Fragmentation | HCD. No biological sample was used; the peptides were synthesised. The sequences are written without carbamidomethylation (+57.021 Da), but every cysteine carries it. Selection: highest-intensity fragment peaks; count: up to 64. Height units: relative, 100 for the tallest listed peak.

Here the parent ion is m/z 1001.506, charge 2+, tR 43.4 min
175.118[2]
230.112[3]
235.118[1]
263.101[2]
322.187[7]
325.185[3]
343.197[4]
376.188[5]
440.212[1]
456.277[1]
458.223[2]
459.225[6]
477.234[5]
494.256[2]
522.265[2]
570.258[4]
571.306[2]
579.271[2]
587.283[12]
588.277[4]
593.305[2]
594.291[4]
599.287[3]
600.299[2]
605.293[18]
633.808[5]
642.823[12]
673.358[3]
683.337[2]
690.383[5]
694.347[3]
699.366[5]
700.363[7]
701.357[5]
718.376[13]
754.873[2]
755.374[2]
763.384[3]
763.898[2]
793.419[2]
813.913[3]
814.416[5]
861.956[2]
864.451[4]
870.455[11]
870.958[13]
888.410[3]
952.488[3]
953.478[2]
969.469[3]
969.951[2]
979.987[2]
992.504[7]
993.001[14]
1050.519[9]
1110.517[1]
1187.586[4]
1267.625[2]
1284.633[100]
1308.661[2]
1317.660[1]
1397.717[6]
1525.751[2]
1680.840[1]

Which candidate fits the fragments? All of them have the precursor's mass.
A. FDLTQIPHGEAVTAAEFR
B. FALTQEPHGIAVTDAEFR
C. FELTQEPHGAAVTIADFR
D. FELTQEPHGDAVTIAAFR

Answer: A
b and y ion matches: 26 for A, 4 for B, 4 for C and 3 for D.

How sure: secure
Interpreted peaks: y1 +R at 175.12; y2 +F at 322.19; y4 +AE at 522.27; y5 +A at 593.31; y6 +T at 694.35; y7 +V at 793.42; y8 +A at 864.45; y10 +GE at 1050.52; y11 +H at 1187.59; y11(2+) at 594.29; y12 +P at 1284.63; y12(2+) at 642.82; y13 +I at 1397.72; y13(2+) at 699.37; y14 +Q at 1525.75; y14(2+) at 763.38; y15(2+) +T at 813.91; y16(2+) +L at 870.46; b2 +FD at 263.10; b3 +L at 376.19; b4 +T at 477.23; b5 +Q at 605.29; b6 +I at 718.38; b8 +PH at 952.49; b12 at 1308.66; b16 at 1680.84; y12-NH3 at 1267.63; y12-H2O(2+) at 633.81; y14-NH3(2+) at 754.87; y16-NH3(2+) at 861.96; b4-H2O at 459.23; b5-H2O at 587.28; b5-NH3 at 588.28; b6-H2O at 700.36; b6-NH3 at 701.36; a6 at 690.38; precursor-H2O(2+) at 992.50; precursor-NH3(2+) at 993.00; int TQ at 230.11; int PH at 235.12; int LTQ-H2O at 325.19; int LTQ at 343.20; int DLTQ at 458.22; y14-NH3(2+) iso1 at 755.37; y15(2+) iso1 at 814.42; y16(2+) iso1 at 870.96